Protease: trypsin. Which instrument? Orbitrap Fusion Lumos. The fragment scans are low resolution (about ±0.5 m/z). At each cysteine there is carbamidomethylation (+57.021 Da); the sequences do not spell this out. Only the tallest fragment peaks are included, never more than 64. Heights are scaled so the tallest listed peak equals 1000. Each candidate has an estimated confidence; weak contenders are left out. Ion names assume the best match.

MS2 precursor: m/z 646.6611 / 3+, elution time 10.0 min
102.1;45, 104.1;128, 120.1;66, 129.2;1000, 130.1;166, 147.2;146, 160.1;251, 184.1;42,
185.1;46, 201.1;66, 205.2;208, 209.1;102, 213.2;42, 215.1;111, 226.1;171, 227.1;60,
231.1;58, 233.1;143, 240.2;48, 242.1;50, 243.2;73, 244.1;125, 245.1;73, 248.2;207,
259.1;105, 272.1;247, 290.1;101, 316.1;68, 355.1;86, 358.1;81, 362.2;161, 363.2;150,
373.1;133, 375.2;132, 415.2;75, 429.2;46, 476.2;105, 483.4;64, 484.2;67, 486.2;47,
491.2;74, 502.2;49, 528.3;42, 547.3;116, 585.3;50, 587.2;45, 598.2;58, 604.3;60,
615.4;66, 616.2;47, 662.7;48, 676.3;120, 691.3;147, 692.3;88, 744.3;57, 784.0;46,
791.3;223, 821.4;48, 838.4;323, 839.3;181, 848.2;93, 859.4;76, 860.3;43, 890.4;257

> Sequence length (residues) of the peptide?
16 residues in total.

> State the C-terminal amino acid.
That is lysine (K).

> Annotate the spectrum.
y1 at 147.2 | y3 at 362.2 | y4 at 491.2 | y5 at 604.3 | y6 at 691.3 | y7 at 838.4 | y14(2+) at 848.2 | b2 at 244.1 | b3 at 373.1 | b4 at 502.2 | b6 at 744.3 | b7 at 859.4 | y1-H2O at 129.2 | y7-NH3 at 821.4 | b2-H2O at 226.1 | b3-H2O at 355.1 | b4-H2O at 484.2 | imm(F) at 120.1 | y7 iso1 at 839.3 | b7 iso1 at 860.3

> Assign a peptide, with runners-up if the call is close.
DKEELEDLKFSLESQK, very strong, 99%

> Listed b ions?
b2, b3, b4, b6 and b7.

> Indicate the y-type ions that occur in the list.
y1, y3, y4, y5, y6, y7 and y14.

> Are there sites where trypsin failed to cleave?
n = 2; after K2 and K9.

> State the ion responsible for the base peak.
You are looking at y1-H2O at m/z 129.2, which corresponds to the last residue (K), charge 1+ after loss of water.